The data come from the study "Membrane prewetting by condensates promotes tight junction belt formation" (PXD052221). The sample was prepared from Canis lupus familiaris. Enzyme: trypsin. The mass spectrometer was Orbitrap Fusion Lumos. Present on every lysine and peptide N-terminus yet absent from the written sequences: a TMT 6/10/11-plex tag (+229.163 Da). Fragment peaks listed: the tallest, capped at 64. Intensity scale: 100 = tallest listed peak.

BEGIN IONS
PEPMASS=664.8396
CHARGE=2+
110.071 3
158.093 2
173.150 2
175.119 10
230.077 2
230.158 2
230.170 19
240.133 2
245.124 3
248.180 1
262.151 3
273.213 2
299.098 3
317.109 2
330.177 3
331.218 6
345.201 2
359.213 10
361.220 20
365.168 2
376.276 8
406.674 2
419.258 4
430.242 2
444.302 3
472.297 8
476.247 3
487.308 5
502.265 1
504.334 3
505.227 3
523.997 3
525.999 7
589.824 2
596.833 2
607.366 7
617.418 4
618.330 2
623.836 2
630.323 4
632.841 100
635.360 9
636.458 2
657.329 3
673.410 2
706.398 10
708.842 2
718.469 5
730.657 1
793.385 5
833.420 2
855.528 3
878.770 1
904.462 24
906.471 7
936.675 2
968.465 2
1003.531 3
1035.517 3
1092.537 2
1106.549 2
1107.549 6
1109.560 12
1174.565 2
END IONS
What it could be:
#1 ELYAM(ox)DVSR (confidence 0.99)
Mods: oxidation on M5
Error: +0.1 ppm
Explained intensity: 68%
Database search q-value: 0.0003
Observed mass: 1327.665 Da
Identified fragments: y(1)-17 158.093 | y(1) 175.119 | whole tag 230.170 | y(2)-17 245.124 | y(2) 262.151 | a(1) 331.218 | b(1) 359.213 | y(3) 361.220 | a(2) 444.302 | b(2) 472.297 | y(4) 476.247 | a(3) 607.366 | y(6)-64 630.323 | p-64^2+ 632.841 | b(3) 635.360 | b(4) 706.398 | y(7)-64 793.385 | b(6)-64 904.462 | y(8)-64 906.471 | b(6) 968.465 | b(7)-64 1003.531